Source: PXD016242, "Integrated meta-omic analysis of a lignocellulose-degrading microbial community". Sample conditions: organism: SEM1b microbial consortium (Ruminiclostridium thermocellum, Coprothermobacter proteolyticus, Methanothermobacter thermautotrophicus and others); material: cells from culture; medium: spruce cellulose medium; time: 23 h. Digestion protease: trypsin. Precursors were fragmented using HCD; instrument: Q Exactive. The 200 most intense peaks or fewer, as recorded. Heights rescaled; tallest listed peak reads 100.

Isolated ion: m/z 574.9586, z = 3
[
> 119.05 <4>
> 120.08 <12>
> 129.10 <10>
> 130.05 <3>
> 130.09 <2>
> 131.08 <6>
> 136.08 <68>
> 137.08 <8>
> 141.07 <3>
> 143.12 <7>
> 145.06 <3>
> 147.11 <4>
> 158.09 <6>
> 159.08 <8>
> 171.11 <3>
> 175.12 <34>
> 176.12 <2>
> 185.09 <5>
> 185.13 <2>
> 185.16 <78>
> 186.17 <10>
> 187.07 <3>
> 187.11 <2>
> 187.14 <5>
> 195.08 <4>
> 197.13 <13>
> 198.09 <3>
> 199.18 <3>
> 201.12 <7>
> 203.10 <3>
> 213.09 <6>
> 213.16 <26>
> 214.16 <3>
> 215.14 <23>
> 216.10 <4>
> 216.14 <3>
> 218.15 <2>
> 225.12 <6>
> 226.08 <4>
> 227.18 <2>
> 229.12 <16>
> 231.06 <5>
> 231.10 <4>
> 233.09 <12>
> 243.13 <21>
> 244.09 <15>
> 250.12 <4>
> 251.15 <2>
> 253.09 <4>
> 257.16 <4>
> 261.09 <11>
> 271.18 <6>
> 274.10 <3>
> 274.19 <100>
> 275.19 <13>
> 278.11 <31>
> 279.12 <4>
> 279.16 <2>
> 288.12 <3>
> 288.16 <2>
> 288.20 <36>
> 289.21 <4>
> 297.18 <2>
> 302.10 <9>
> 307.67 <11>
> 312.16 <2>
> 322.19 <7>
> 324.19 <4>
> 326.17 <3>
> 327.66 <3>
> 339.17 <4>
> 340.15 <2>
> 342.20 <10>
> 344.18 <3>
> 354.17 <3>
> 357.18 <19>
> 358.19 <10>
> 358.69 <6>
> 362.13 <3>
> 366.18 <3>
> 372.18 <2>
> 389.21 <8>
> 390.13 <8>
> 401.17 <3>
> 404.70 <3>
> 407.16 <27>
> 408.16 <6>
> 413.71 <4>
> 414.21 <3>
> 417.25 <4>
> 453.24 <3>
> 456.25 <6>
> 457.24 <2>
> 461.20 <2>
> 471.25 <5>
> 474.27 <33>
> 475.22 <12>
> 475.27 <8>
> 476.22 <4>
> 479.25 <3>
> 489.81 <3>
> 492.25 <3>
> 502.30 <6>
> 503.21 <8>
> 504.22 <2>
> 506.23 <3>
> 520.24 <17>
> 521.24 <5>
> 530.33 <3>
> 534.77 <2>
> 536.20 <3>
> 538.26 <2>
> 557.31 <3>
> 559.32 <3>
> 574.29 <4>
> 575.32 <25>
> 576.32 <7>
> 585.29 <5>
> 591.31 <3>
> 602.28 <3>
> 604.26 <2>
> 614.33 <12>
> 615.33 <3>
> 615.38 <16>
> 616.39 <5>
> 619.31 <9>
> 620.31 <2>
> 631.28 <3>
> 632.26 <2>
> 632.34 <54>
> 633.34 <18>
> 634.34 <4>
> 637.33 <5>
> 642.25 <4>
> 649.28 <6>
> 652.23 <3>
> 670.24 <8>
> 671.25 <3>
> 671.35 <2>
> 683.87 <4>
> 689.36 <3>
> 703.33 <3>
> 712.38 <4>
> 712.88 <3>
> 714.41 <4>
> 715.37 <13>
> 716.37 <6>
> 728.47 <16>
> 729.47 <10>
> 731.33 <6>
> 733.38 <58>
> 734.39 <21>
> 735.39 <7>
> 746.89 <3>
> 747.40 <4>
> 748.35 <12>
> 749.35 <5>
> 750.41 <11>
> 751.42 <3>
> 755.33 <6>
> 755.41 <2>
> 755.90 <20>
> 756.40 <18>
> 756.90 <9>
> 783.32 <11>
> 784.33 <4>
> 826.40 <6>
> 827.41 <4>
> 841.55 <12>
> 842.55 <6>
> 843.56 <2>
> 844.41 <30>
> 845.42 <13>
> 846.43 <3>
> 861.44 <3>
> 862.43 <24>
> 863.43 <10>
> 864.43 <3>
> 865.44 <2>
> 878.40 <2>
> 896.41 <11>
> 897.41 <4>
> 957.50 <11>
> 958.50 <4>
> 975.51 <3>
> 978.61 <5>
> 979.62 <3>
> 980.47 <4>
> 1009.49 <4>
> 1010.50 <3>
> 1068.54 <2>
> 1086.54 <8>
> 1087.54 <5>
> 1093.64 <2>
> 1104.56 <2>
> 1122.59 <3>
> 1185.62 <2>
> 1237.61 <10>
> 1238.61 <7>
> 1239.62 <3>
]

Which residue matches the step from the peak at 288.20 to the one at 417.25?
The peaks are 129.05 apart, matching glutamate (E) with residue mass 129.04.

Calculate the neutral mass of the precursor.
1721.854 Da, obtained as 3 × (m/z − 1.00728).

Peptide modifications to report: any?
No reportable modification.

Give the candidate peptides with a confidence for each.
YNELVEIETASGEIR
Reliability: confident, 99%

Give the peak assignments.
131.08: int(AS-CO), 136.08: imm Y, 137.08: imm Y M+1, 141.07: int(AS-H2O), 145.06: int(SG), 158.09: y1-NH3, 159.08: int(AS), 175.12: y1, 176.12: y1 M+1, 185.16: int(LV-CO), 186.17: int(LV-CO) M+1, 187.07: int(GE), 198.09: int(ASG-H2O), 201.12: int(VE-CO), 203.10: int(ET-CO), 213.09: int(ET-H2O), 213.16: int(LV), 214.16: int(LV) M+1, 215.14: int(EL-CO), 216.10: int(ASG), 216.14: int(EL-CO) M+1, 225.12: int(EL-H2O), 226.08: int(NE-H2O), 229.12: int(VE), 231.10: int(ET), 243.13: int(EL), 244.09: int(NE), 250.12: a2, 261.09: b2-NH3, 271.18: y2-NH3, 274.10: int(SGE), 278.11: b2, 279.12: b2 M+1, 288.20: y2, 289.21: y2 M+1, 307.67: y6-H2O(2+), 324.19: int(ELV-H2O), 326.17: int(IET-H2O), 339.17: int(NEL-H2O), 342.20: int(ELV), 344.18: int(IET), 354.17: int(EIE-H2O), 357.18: int(NEL), 358.19: y7-H2O(2+), 358.69: y7-H2O(2+) M+1, 372.18: int(EIE), 390.13: b3-NH3, 407.16: b3, 408.16: b3 M+1, 417.25: y3, 456.25: int(NELV), 457.24: int(NELV) M+1, 471.25: int(ELVE), 474.27: y4, 475.27: y4 M+1, 479.25: y9-H2O(2+), 492.25: a4, 503.21: b4-NH3, 504.22: b4-NH3 M+1, 520.24: b4, 521.24: b4 M+1, 591.31: a5, 602.28: b5-NH3, 614.33: y6-H2O, 615.33: y6-H2O M+1, 619.31: b5, 620.31: b5 M+1, 632.34: y6, 633.34: y6 M+1, 634.34: y6 M+2, 715.37: y7-H2O, 716.37: y7-H2O M+1, 731.33: b6-NH3, 733.38: y7, 734.39: y7 M+1, 735.39: y7 M+2, 748.35: b6, 749.35: b6 M+1, 844.41: b7-NH3, 845.42: b7-NH3 M+1, 846.43: b7-NH3 M+2, 861.44: b7, 862.43: y8, 863.43: y8 M+1, 864.43: y8 M+2, 957.50: y9-H2O, 958.50: y9-H2O M+1, 975.51: y9, 1086.54: y10-H2O, 1087.54: y10-H2O M+1, 1104.56: y10
Further peaks fit a co-eluting peptide: AVDDYADLLR, 2+, precursor 575.79. Ions: 171.11: b2, 401.17: b4, 750.41: y6, 865.44: y7, 980.47: y8